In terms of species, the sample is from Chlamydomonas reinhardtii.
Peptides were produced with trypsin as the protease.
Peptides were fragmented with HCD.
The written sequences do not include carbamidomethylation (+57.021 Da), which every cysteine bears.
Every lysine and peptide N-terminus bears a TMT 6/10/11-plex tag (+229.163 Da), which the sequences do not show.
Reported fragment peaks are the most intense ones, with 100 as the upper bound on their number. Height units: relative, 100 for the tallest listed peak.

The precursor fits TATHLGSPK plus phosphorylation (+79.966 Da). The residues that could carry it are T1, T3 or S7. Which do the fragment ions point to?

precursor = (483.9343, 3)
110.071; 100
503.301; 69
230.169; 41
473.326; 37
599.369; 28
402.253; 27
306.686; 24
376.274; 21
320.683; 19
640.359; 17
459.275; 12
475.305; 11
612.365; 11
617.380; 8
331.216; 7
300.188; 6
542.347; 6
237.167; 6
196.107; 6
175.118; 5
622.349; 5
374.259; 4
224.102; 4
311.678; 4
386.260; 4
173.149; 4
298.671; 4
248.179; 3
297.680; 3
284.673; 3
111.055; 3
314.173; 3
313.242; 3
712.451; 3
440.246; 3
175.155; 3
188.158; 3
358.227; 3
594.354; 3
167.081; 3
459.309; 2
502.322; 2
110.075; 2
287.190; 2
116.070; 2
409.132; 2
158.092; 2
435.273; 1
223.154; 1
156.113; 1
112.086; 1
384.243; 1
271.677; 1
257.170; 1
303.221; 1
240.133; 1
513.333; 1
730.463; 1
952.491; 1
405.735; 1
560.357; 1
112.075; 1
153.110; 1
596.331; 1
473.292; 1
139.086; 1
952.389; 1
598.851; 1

Ion(s) b4++ at 320.683, b3 at 503.301 and b4 at 640.359: match for S7, no match for T3. Take b4++ at 320.683, b2 at 402.253 and b3 at 503.301: this evidence fits S7 and not T1. The position is S7, as in TATHLGS[Phospho]PK.

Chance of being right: 99%
Fragment matches: imm. H = 110.071, b3 = 503.301, intact tag = 230.169, y2 = 473.326, y4-H3PO4 = 599.369, b2 = 402.253, y1 = 376.274, b4++ = 320.683, b4 = 640.359, a3 = 475.305, a4 = 612.365, b1 = 331.216, y4-H3PO4++ = 300.188, y3-H3PO4 = 542.347, y2++ = 237.167, b4-H2O = 622.349, a2 = 374.259, b4-H2O++ = 311.678, y5-H3PO4 = 712.451, b7-H3PO4++ = 440.246, b2-H2O = 384.243, y3-H3PO4++ = 271.677, a1 = 303.221, b6++ = 405.735